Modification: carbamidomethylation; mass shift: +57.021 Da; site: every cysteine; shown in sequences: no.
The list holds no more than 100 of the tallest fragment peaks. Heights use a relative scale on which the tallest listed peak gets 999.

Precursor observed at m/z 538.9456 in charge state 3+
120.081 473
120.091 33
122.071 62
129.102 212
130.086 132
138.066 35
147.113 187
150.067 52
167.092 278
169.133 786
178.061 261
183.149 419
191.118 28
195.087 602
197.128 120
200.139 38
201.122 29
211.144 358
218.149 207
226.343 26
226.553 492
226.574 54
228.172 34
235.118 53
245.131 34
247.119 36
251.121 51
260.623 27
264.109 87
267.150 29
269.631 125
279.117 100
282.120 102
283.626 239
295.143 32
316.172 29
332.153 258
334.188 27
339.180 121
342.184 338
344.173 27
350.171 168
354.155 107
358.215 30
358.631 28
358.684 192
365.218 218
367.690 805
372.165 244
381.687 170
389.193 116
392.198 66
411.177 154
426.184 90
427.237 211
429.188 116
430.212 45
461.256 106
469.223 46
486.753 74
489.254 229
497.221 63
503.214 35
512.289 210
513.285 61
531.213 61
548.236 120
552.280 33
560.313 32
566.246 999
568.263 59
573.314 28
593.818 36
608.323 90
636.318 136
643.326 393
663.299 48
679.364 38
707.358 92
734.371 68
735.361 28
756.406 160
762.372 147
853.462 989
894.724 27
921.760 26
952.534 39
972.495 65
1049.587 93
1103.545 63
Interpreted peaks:
y(1) +K 147.113
y(2) +A 218.149
y(3) +F 365.218
y(4) +F 512.289
y(5) +M 643.326
y(6) +I 756.406
y(7) +P 853.462
y(7)²⁺ 427.237
y(8) +V 952.534
y(9) +P 1049.587
y(10)²⁺ +H 593.818
b(2) +GH 195.087
b(3) +S 282.120
b(4) +F 429.188
b(5) +H 566.246
b(5)²⁺ 283.626
b(6) +P 663.299
b(6)²⁺ 332.153
b(7) +V 762.372
b(7)²⁺ 381.687
b(8)²⁺ +P 430.212
b(9) +I 972.495
b(9)²⁺ 486.753
b(10) +M 1103.545
b(10)²⁺ 552.280
y(1)-H2O 129.102
y(1)-NH3 130.086
y(2)-H2O 200.139
y(2)-NH3 201.122
b(3)-H2O 264.109
b(4)-H2O 411.177
b(5)-H2O 548.236
a(2) 167.092
a(7) 734.371
internal PV-CO 169.133
internal PI-CO 183.149
internal PV 197.128
internal PI 211.144
internal HP 235.118
internal IM 245.131
internal MF-CO 251.121
internal FF-CO 267.150
internal MF 279.117
internal FF 295.143
internal HPV 334.188
internal PIM 342.184
internal HSF-H2O 354.155
internal HSF 372.165
internal IMF 392.198
internal MFF 426.184
internal PIMF 489.254
internal MFFA 497.221
internal PIMFF 636.318
internal PIMFFA 707.358
imm. F 120.081
First choice: GHSFHPVPIMFFAK
Posterior probability: 99%
Next best: none found
Modified residues: none; Monoisotopic mass: 1613.8177 Da; Error: -1.7 ppm; Matched intensity: 76%; Bond coverage: 12 of 13; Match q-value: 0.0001; Species: Fervidobacterium pennivorans; Order not shown by the fragments: G1-H2

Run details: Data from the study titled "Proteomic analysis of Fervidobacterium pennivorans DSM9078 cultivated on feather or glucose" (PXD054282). organism=Fervidobacterium pennivorans DSM 9078. Sample details: strain: DSM 9078; genome: CP003260. Digestion was done with trypsin. The spectra were recorded on Orbitrap Exploris 480.